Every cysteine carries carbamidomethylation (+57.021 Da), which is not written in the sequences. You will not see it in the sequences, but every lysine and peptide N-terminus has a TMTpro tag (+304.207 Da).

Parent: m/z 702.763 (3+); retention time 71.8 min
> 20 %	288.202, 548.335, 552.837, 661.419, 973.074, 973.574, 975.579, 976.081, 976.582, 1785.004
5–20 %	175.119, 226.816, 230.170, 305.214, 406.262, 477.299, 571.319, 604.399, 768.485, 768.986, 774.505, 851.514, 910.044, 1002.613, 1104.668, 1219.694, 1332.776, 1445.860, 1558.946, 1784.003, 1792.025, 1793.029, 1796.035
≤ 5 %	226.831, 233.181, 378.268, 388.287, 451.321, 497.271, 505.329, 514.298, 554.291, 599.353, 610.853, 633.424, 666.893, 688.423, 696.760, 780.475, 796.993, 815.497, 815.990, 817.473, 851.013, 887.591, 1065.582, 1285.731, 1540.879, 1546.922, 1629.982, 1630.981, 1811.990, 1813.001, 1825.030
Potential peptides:
#1 TAAILLDTKGPEIR [99%]
Modified residues: only the fixed ones
Calculated monoisotopic mass: 2105.2705 Da
Intensity explained: 43%
Observed mass: 2105.267 Da
Order not shown by the fragments: T8-K9, P11-E12
Peak assignments: {"175.119": "y1", "288.202": "y2", "305.214": "tag ion", "378.268": "a1", "406.262": "b1", "477.299": "b2", "497.271": "y4-NH3", "514.298": "y4", "548.335": "b3", "552.837": "y7 2+", "554.291": "y5-NH3", "571.319": "y5", "633.424": "a4", "661.419": "b4", "666.893": "y9 2+", "696.760": "parent-H2O 3+", "768.485": "b9 2+", "768.986": "b9 2+ isotope", "774.505": "b5", "796.993": "b10 2+", "815.497": "y12 2+", "851.013": "y13 2+", "851.514": "y13 2+ isotope", "887.591": "b6", "910.044": "b12 2+", "1002.613": "b7", "1104.668": "y7", "1219.694": "y8", "1332.776": "y9", "1445.860": "y10", "1558.946": "y11", "1629.982": "y12", "1630.981": "y12 isotope"}

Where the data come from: Protein cleavage by trypsin. Spectra from Orbitrap Fusion Lumos.